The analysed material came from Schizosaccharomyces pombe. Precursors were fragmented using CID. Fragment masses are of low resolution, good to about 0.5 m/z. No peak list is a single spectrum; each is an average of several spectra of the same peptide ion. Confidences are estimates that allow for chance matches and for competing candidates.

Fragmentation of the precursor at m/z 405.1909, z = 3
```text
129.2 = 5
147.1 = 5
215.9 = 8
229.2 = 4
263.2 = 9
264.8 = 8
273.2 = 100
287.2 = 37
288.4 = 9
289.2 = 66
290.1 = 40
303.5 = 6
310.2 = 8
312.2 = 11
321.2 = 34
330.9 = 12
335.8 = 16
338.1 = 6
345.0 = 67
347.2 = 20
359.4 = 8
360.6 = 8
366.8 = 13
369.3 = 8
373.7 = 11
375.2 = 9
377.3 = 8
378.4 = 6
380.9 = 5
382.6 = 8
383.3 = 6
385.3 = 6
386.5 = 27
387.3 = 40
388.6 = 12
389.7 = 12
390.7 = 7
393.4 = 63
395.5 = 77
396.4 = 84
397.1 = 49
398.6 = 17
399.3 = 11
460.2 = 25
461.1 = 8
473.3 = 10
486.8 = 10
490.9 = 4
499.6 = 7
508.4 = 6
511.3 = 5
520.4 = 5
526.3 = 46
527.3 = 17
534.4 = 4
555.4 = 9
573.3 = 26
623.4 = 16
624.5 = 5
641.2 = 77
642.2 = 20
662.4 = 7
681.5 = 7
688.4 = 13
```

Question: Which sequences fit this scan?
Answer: SKDELDESYK
P(correct): 99%

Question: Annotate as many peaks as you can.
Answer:
- y5, 641.2
- b6^2, 345.0
- y3, 397.1
- y4, 526.3
- b5^2, 287.2
- y5^2, 321.2
- b5, 573.3
- b4, 460.2
- y5 M+1, 642.2
- y4 M+1, 527.3
- b6-H2O^2, 335.8
- b6, 688.4
- parent-H2O^3, 399.3
- y2, 310.2
- b4 M+1, 461.1
- y1, 147.1
- b9^2, 534.4

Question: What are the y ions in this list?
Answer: y1, y2, y3, y4 and y5.

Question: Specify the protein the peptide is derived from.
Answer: Nucleoporin nup211 (nup211, O74424), residues 738 to 747.

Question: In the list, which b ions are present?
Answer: b4, b5, b6 and b9.